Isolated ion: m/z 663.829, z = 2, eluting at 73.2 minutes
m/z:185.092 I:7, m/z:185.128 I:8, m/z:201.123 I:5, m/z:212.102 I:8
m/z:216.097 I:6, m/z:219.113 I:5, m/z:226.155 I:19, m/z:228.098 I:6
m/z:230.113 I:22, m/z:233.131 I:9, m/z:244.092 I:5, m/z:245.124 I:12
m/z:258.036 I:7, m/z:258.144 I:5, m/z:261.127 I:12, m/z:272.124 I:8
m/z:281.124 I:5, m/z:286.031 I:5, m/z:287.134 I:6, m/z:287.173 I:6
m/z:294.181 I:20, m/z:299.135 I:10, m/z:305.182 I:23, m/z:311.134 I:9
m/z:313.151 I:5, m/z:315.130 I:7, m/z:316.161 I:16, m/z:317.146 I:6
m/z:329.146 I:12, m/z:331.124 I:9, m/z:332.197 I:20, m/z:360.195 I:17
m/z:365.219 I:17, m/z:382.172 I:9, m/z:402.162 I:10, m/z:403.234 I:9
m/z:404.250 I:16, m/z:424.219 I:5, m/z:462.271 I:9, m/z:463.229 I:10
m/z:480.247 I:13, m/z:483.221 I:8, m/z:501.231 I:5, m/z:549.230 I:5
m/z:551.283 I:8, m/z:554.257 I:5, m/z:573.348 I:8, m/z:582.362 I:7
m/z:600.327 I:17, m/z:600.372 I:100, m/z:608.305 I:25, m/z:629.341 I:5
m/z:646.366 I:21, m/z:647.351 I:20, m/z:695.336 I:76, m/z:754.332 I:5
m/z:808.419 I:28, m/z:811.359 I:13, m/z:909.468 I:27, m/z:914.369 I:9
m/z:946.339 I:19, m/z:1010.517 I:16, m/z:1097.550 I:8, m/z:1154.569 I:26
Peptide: TAGSTTISGADAFK
Confidence in the match: confident
Competing matches: -
PTMs: none
Molecular formula: C56H91N15O22
Share of listed intensity explained: 39%
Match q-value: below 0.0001
From protein: Alanine--tRNA ligase (alaS, Q8KG04)
Location: 380-393
Species: Chlorobaculum tepidum
Precursor neutral mass: 1325.643 Da
Peak assignments:
m/z:185.092 I:7 annotation:unassigned, m/z:185.128 I:8 annotation:unassigned, m/z:201.123 I:5 annotation:unassigned, m/z:212.102 I:8 annotation:b3-18
m/z:216.097 I:6 annotation:internal AGS, m/z:219.113 I:5 annotation:unassigned, m/z:226.155 I:19 annotation:unassigned, m/z:228.098 I:6 annotation:unassigned
m/z:230.113 I:22 annotation:b3, m/z:233.131 I:9 annotation:unassigned, m/z:244.092 I:5 annotation:internal GAD, m/z:245.124 I:12 annotation:unassigned
m/z:258.036 I:7 annotation:unassigned, m/z:258.144 I:5 annotation:internal ISG, m/z:261.127 I:12 annotation:unassigned, m/z:272.124 I:8 annotation:unassigned
m/z:281.124 I:5 annotation:unassigned, m/z:286.031 I:5 annotation:unassigned, m/z:287.134 I:6 annotation:unassigned, m/z:287.173 I:6 annotation:unassigned
m/z:294.181 I:20 annotation:y2, m/z:299.135 I:10 annotation:b4-18, m/z:305.182 I:23 annotation:unassigned, m/z:311.134 I:9 annotation:unassigned
m/z:313.151 I:5 annotation:unassigned, m/z:315.130 I:7 annotation:internal GADA, m/z:316.161 I:16 annotation:unassigned, m/z:317.146 I:6 annotation:b4
m/z:329.146 I:12 annotation:unassigned, m/z:331.124 I:9 annotation:internal SGAD, m/z:332.197 I:20 annotation:unassigned, m/z:360.195 I:17 annotation:unassigned
m/z:365.219 I:17 annotation:y3, m/z:382.172 I:9 annotation:unassigned, m/z:402.162 I:10 annotation:unassigned, m/z:403.234 I:9 annotation:unassigned
m/z:404.250 I:16 annotation:unassigned, m/z:424.219 I:5 annotation:unassigned, m/z:462.271 I:9 annotation:unassigned, m/z:463.229 I:10 annotation:unassigned
m/z:480.247 I:13 annotation:y4, m/z:483.221 I:8 annotation:unassigned, m/z:501.231 I:5 annotation:b6-18, m/z:549.230 I:5 annotation:unassigned
m/z:551.283 I:8 annotation:y5, m/z:554.257 I:5 annotation:unassigned, m/z:573.348 I:8 annotation:unassigned, m/z:582.362 I:7 annotation:unassigned
m/z:600.327 I:17 annotation:unassigned, m/z:600.372 I:100 annotation:unassigned, m/z:608.305 I:25 annotation:y6, m/z:629.341 I:5 annotation:unassigned
m/z:646.366 I:21 annotation:unassigned, m/z:647.351 I:20 annotation:unassigned, m/z:695.336 I:76 annotation:y7, m/z:754.332 I:5 annotation:unassigned
m/z:808.419 I:28 annotation:y8, m/z:811.359 I:13 annotation:unassigned, m/z:909.468 I:27 annotation:y9, m/z:914.369 I:9 annotation:unassigned
m/z:946.339 I:19 annotation:unassigned, m/z:1010.517 I:16 annotation:y10, m/z:1097.550 I:8 annotation:y11, m/z:1154.569 I:26 annotation:y12

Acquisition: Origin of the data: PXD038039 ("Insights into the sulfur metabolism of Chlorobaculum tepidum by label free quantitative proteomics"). The sample analysed here came from Chlorobaculum tepidum TLS. Experimental condition: material: whole cell lysate; time: 40 hours post incubation. Proteins were subjected to digestion with trypsin. Note that fragmentation was by HCD.